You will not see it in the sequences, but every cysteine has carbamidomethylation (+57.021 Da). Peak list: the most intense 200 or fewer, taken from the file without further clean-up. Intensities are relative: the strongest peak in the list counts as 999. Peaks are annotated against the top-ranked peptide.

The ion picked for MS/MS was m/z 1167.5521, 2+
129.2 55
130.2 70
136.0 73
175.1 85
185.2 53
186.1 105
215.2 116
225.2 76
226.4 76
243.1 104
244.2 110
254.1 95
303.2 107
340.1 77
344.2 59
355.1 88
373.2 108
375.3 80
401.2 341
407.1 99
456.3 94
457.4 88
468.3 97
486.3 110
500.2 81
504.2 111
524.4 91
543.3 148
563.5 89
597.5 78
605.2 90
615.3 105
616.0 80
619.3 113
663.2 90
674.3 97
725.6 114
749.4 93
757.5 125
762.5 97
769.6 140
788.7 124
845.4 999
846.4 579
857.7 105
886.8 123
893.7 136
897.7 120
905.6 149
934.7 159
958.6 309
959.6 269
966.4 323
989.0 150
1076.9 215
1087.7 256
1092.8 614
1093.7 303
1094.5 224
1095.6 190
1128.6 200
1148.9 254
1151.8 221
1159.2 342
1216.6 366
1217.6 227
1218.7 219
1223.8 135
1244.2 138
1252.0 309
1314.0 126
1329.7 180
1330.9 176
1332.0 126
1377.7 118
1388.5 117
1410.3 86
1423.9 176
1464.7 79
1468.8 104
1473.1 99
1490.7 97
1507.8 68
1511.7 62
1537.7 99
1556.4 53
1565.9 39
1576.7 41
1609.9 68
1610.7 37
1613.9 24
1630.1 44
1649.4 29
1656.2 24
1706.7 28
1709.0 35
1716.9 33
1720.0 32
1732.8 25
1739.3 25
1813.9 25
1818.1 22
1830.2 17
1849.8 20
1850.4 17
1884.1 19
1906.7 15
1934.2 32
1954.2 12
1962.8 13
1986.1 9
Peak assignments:
y3 +VEK: 375.3
y4 +E: 504.2
y5 +D: 619.3
y7 +PE: 845.4
y8 +I: 958.6
y9 +E: 1087.7
y10 +E: 1216.6
y11 +I: 1329.7
b4: 373.2
b6 +LE: 615.3
y1-18: 129.2
y1-17: 130.2
b5-18: 468.3
b6-18: 597.5
b16-17: 1813.9
a3: 244.2
b5 or y4-18: 486.3
y7 isotope: 846.4
y10 isotope: 1217.6
y11 isotope: 1330.9
Candidate sequences:
1. GTITLEECTIEEIPEDEVEK	99%
Elemental formula: C98H160N22O41S
Calculated monoisotopic mass: 2333.0832 Da
Bonds covered: 10 of 19
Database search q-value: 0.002
Measured neutral mass: 2333.090 Da
Order not shown by the fragments: G1-T4, L5-E6, E7-T9, P14-E15, V18-K20

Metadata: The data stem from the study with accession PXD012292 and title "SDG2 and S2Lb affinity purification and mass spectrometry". Sample from Arabidopsis thaliana. Peptides were generated by digestion with trypsin. What were the spectra measured on? Orbitrap Fusion. Fragments were measured at unit resolution, so match them within 0.5 m/z.